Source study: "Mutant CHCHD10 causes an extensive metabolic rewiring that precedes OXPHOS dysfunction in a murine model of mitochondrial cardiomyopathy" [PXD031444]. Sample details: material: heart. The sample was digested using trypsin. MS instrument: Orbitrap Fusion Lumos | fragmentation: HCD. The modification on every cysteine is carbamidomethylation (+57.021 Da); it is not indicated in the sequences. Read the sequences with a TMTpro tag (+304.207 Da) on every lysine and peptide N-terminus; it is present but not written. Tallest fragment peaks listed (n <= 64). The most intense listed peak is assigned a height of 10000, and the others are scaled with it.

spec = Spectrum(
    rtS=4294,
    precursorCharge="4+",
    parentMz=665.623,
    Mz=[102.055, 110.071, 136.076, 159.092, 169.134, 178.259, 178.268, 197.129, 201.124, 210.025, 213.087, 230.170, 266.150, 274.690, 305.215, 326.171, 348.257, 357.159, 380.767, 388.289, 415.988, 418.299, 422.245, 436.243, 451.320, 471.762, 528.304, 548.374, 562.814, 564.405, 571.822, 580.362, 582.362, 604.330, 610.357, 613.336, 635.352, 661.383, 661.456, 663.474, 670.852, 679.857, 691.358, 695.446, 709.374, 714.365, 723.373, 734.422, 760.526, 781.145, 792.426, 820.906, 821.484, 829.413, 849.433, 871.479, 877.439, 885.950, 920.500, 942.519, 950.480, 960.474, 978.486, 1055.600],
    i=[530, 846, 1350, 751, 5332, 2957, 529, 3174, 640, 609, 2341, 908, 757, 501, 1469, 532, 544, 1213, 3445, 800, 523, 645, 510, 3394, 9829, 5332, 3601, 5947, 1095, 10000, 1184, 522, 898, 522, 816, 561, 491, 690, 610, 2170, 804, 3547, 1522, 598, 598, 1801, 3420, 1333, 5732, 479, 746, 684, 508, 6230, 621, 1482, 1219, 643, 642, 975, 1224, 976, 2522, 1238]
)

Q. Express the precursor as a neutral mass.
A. 2658.463 Da = 4 × (m/z − 1.00728).

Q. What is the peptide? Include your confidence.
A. IGCVHAISTDSPDLEPVLK
Chance of being right: 99%

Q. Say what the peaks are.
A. 451.32: y1 +K; 564.41: y2 +L; 663.47: y3 +V; 760.53: y4 +P; 380.77: y4(2+); 418.30: b1 +I; 635.35: b3 +GC; 734.42: b4 +V; 871.48: b5 +H; 436.24: b5(2+); 942.52: b6 +A; 471.76: b6(2+); 1055.60: b7 +I; 528.30: b7(2+); 571.82: b8(2+) +S; 679.86: b10(2+) +TD; 723.37: b11(2+) +S; 829.41: b13(2+) +PD; 885.95: b14(2+) +L; 950.48: b15(2+) +E; 562.81: b8-H2O(2+); 613.34: b9-H2O(2+); 670.85: b10-H2O(2+); 714.37: b11-H2O(2+); 169.13: internal PV-CO; 197.13: internal PV; 201.12: internal IS; 213.09: internal PD; 326.17: internal PDL; 102.06: imm(E); 110.07: imm(H); 305.22: whole tag

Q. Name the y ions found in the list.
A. y1, y2, y3 and y4.

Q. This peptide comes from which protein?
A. Kininogen-1 (Kng1, O08677), residues 142 to 160.